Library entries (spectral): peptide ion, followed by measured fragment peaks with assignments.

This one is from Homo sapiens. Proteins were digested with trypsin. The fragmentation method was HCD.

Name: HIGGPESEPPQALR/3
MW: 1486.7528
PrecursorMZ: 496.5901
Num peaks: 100
110.071 97 immonium H
115.087 19
116.071 12
129.055 14
129.102 27
130.050 23
158.092 13 y(1)-17
159.091 18
171.076 17
175.119 93 y(1)
178.134 24
181.097 13
189.087 23 ES-28 internal
195.113 16 PP internal
199.071 108 ES-18 internal
199.107 24 PE-28 internal
209.092 15 PE-18 internal
210.079 13
217.082 69 ES internal
223.155 178 a(2)
226.118 41 PQ internal
227.102 59 PE internal
231.626 44 b(5)^2+
251.150 195 b(2)
255.019 13
257.160 11
258.145 15
284.124 13 GPE internal
284.165 24 y(5)-17^2+
288.203 25 y(2)
290.161 34 b(3)-18
292.679 267 y(5)^2+
296.119 21
296.148 13 b(6)^2+
297.155 29 PQA internal
308.172 25 b(3)
313.149 11
314.133 19 PES internal
321.652 15
323.171 25 PPQ internal
330.658 67 b(7)-18^2+
335.171 12
339.664 16 b(7)^2+
341.141 22
341.205 837 y(6)^2+
359.240 80 y(3)
365.193 400 b(4)
381.180 21
394.208 22 PPQA internal
395.177 28 b(8)-18^2+
410.240 16 PQAL internal
419.254 27
425.165 13
453.578 16
454.230 13
454.972 13
459.270 13
459.580 30
462.245 13 b(5)
465.956 11
467.782 135
470.271 22 y(4)-17
478.210 11
487.299 103 y(4)
507.291 29 PPQAL internal
524.320 15
525.303 23
532.298 14
539.209 19
540.799 21
557.220 15
563.294 44 a(6)
567.324 34 y(5)-17
573.275 20 b(6)-18
575.819 89
584.350 724 y(5)
589.325 33
591.287 270 b(6)
621.369 35
631.335 23
632.316 19
640.341 41
642.304 20
650.324 37 a(7)
660.309 277 b(7)-18
663.404 18
664.380 61 y(6)-17
678.320 167 b(7)
681.403 999 y(6)
694.273 22
732.350 19
761.357 31
771.337 14
779.365 75 a(8)
789.351 113 b(8)-18
792.435 41 y(7)-18
807.361 224 b(8)
810.454 25
879.468 14 y(8)-18
897.474 38 y(8)
Reliability: 99%

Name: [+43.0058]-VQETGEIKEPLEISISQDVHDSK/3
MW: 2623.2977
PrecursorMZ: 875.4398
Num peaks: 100
129.102 289 y(1)-18
130.086 81 y(1)-17
143.082 315 b(1)
147.113 90 y(1)
159.092 86
169.134 183
173.129 248 IS-28 internal
175.119 76
183.150 197 PL-28 internal
187.072 101 GE internal
201.124 134 IS internal
204.135 83
211.108 82
211.144 132 PL internal
215.139 105 EI-28 internal
228.134 363
230.114 102 QE-28 internal
234.145 376 y(2)
237.135 77 VH internal
240.099 77 QE-18 internal
240.134 86
241.082 73
242.187 137 IK internal
243.134 116 EI internal
253.093 200 HD internal
254.114 126 b(2)-17
258.109 420 QE internal
268.166 153
271.140 511 b(2)
288.119 233 ETG internal
300.155 79 GEI internal
319.161 106
331.126 120 SQD internal
340.187 285 EPL internal
341.146 88 QET-18 internal
349.172 220 y(3)
352.163 136 DVH internal
357.177 141
358.136 80
359.157 97 QET internal
371.229 113 EIK internal
399.152 121
400.183 317 b(3)
417.161 105 ETGE internal
417.183 81
432.245 72
451.221 78
453.272 78 PLEI internal
468.222 103 y(4)-18
486.230 789 y(4)
501.231 142 b(4)
528.199 105
533.257 78
540.244 96 b(5)-18
545.221 156
546.223 171
557.296 130
558.271 117 y(10)^2+
585.300 341 y(5)
597.323 208
658.342 184
682.278 204
687.301 90 b(6)
692.329 208
700.326 230 y(6)
710.412 129
769.382 82
787.387 110
795.373 86
800.385 123 b(7)
811.366 136 y(7)-17
828.384 170 y(7)
858.426 125
882.405 104
896.480 74
897.420 104
898.407 153
915.418 999 y(8)
1014.519 93
1028.503 383 y(9)
1040.504 117
1057.521 341 b(9)
1075.506 89
1109.565 79
1115.533 896 y(10)
1117.554 119
1126.576 88
1228.615 258 y(11)
1254.640 99
1267.663 74 b(11)
1334.678 127
1353.706 99
1357.671 149 y(12)
1383.658 269
1396.720 115
1550.811 87
1567.793 388 y(14)
1569.826 133
1696.871 74
1697.865 116
Reliability: 99%

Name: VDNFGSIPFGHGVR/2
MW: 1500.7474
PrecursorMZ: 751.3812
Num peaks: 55
120.081 48 immonium F
175.120 40 y(1)
187.108 13 a(2)
215.102 59 b(2)
217.098 11
230.077 46 DN internal
234.123 42 NF-28 internal
262.118 32 NF internal
277.116 11
286.188 29
292.132 10 FGS internal
329.146 129 b(3)
331.208 50 y(3)
357.223 11
377.146 31 DNF internal
385.210 16 y(7)^2+
388.162 19
413.185 12
417.142 31
431.192 31
434.167 13 DNFG internal
448.220 19
468.269 17 y(4)
486.160 44
503.191 30
504.174 17
525.290 45 y(5)
551.329 85
557.244 12
585.230 55
587.315 16 y(11)^2+
595.304 15
599.250 12
602.259 29 b(6)-18
603.244 17 b(6)-17
617.261 16
672.359 36 y(6)
688.333 13
698.314 41
699.330 13
707.332 11
709.379 15
715.338 14 b(7)-18
716.330 16 b(7)-17
733.350 11 b(7)
753.365 12
769.410 999 y(7)
770.274 14
827.937 10
882.495 68 y(8)
969.518 97 y(9)
1009.529 14 y(10)-17
1026.549 336 y(10)
1173.615 67 y(11)
1287.621 13
Reliability: 99%